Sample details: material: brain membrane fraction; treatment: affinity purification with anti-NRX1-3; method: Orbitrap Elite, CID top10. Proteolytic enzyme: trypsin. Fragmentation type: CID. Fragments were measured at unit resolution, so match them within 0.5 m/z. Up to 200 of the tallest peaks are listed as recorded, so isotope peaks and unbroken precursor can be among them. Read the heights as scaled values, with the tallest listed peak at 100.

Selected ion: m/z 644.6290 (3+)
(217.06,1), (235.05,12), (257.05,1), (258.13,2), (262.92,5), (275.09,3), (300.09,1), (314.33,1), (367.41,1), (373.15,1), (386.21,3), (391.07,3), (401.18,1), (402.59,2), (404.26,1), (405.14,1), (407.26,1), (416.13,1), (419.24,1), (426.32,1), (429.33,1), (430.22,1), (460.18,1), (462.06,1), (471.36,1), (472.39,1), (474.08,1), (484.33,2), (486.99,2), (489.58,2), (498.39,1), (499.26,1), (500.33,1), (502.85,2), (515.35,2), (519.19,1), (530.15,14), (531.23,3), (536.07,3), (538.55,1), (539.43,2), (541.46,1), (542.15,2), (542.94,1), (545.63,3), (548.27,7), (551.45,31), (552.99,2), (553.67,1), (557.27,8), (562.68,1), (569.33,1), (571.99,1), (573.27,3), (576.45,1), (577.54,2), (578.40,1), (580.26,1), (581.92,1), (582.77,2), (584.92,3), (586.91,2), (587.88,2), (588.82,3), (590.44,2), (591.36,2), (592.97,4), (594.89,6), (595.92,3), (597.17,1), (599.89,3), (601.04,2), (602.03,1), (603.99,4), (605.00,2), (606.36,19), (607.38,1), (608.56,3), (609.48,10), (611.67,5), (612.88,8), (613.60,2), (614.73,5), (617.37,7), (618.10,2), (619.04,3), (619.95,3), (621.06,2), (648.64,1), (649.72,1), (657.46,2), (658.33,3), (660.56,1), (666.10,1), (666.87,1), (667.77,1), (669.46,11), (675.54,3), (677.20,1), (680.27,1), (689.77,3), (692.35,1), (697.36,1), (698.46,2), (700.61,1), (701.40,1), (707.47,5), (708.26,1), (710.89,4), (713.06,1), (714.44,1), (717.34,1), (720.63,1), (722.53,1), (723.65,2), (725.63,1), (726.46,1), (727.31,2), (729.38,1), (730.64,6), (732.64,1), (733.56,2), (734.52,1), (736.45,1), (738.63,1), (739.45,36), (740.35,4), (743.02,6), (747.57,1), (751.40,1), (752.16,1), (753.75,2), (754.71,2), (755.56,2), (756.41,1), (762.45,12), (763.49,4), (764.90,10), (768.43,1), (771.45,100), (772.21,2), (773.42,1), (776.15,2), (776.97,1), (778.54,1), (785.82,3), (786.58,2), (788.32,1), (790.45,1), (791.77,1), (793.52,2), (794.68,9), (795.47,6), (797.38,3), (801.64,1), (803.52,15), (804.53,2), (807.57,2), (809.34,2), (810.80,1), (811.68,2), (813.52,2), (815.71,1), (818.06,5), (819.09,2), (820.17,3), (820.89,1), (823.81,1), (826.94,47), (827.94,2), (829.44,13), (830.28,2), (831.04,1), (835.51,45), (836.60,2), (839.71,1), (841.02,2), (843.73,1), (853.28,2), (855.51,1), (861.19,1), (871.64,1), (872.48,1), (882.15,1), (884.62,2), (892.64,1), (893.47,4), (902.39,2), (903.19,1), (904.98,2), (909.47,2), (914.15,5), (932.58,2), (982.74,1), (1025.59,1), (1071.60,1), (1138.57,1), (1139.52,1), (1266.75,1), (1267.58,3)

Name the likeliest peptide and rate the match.
DFQGM(ox)LEYKREDEQK
Conf.: 0.99

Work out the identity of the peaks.
275.09 [y2], 548.27 [y8²⁺], 612.88 [y9²⁺], 669.46 [y10²⁺], 743.02 [y11²⁺], 771.45 [y12²⁺], 835.51 [y13²⁺], 606.36 [y14³⁺], 391.07 [b3], 707.47 [b11²⁺], 764.90 [b12²⁺], 829.44 [b13²⁺], 893.47 [b14²⁺], 386.21 [y3-H2O], 762.45 [y12-H2O²⁺], 551.45 [y13-H2O³⁺], 235.05 [a2]

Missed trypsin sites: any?
No cut occurred after K9 and R10, so the count is 2.

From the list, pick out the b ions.
b3, b11, b12, b13 and b14.

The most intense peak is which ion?
You are looking at y12²⁺ at m/z 771.45, which corresponds to the last 12 residues (GMLEYKREDEQK), charge 2+.